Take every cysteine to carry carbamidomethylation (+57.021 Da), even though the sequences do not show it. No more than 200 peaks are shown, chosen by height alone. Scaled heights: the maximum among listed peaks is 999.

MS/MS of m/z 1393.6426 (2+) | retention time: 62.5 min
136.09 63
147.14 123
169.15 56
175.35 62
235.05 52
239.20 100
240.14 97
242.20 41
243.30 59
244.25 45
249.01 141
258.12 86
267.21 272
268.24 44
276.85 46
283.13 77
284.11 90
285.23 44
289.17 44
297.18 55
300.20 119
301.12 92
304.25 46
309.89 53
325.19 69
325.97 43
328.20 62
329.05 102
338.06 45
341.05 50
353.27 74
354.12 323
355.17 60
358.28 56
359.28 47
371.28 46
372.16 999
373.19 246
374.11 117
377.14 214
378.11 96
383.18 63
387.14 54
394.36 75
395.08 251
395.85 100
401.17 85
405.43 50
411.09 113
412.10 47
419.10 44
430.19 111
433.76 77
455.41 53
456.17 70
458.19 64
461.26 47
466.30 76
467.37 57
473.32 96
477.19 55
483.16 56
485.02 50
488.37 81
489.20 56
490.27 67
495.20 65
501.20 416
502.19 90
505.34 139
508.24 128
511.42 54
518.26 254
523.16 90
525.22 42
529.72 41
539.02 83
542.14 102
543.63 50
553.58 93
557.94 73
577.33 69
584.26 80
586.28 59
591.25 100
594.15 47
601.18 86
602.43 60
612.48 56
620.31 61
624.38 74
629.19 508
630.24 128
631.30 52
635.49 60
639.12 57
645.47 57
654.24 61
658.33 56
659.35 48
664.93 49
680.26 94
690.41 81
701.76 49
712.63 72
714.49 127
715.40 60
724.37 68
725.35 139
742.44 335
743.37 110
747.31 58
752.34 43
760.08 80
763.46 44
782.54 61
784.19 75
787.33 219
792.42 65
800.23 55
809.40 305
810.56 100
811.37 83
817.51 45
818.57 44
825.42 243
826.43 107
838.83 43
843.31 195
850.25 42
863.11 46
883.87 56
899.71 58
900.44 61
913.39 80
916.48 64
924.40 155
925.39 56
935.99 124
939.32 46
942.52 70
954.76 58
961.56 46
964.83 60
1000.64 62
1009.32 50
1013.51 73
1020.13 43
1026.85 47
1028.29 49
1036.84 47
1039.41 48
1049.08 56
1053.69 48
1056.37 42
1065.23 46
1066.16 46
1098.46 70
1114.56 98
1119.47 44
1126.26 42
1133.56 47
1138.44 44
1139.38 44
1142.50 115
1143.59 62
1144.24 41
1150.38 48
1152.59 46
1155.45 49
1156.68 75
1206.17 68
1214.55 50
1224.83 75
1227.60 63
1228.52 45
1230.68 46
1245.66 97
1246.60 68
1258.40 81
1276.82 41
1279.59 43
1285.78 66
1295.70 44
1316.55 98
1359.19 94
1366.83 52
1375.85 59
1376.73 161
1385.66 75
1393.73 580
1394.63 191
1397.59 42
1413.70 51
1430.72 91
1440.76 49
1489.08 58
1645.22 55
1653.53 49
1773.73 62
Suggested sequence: AYHEQLTVAEITNACFEPANQMVK with a sodium ion in place of a proton (+21.982 Da) (unlocalised)
How sure: fairly high, 90%
Source protein: Tubulin alpha-1C chain (TUBA1C, Q9BQE3)
Observed mass: 2785.271 Da
Peak labels: 136.09: imm. Y; 147.14: y1; 235.05: b2; 354.12: b3-H2O; 355.17: b3-H2O isotope; 372.16: b3; 373.19: b3 isotope; 377.14: y3; 483.16: b4-H2O; 501.20: b4; 502.19: b4 isotope; 505.34: y4; 601.18: a5 or y5-H2O; 629.19: b5; 630.24: b5 isotope; 690.41: y6; 724.37: b6-H2O; 725.35: b6-NH3; 742.44: b6; 743.37: b6 isotope; 787.33: y7; 825.42: b7-H2O; 843.31: b7; 924.40: b8-H2O; 942.52: b8; 1013.51: b9; 1114.56: a10; 1142.50: b10; 1316.55: y11; 1430.72: y12; 1773.73: y15

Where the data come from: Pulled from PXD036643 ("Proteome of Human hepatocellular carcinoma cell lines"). Source species: Homo sapiens. Experimental condition: run type: fraction series; strain: HCCLM3; material: cultured cells; health: hepatocellular carcinoma; medium: DMEM with 10% fetal bovine serum; extract: whole-cell lysate tryptic peptides, high-pH reversed-phase fractionated; fraction: 4. Peptides were produced with trypsin as the protease. Fragment spectra were generated by HCD and measured on Q Exactive HF. Fragment tolerance: 0.5 m/z.